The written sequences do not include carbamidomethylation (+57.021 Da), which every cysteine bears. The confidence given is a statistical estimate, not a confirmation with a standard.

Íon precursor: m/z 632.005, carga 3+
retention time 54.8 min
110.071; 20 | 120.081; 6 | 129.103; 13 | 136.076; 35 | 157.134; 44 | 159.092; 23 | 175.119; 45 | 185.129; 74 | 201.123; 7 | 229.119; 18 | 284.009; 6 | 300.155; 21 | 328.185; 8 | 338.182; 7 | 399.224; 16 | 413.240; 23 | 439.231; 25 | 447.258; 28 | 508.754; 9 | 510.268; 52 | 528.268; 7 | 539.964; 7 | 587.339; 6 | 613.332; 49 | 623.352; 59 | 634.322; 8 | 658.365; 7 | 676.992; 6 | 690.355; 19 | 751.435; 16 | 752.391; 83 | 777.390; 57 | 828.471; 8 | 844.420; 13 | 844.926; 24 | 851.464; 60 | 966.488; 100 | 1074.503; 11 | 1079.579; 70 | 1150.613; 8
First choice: [Carbamyl]-LMNTKLALDVEIATYR (0.90)
Modified residues: carbamylation on the N-terminus | Monoisotopic mass: 1893.0030 Da | Explained intensity: 70% | Backbone bonds with an ion: 10 of 15 | Protein: Keratin, type II cytoskeletal 5 (KRT5, P13647) | Organism: Homo sapiens | Precursor neutral mass: 1892.993 Da
Assigned peaks: a1 129.103; immonium Y 136.076; int. LA-CO 157.134; y1 175.119; int. LA 185.129; int. LD-CO 201.123; int. LD 229.119; int. ALD 300.155; int. LDV 328.185; y2 338.182; b7-H2O^2 399.224; int. LALD 413.240; y3 439.231; y4 510.268; y5 623.352; y6 752.391; y7 851.464; y8 966.488; y9 1079.579; y10 1150.613

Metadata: The sample was taken from Homo sapiens. The fragments were produced by HCD.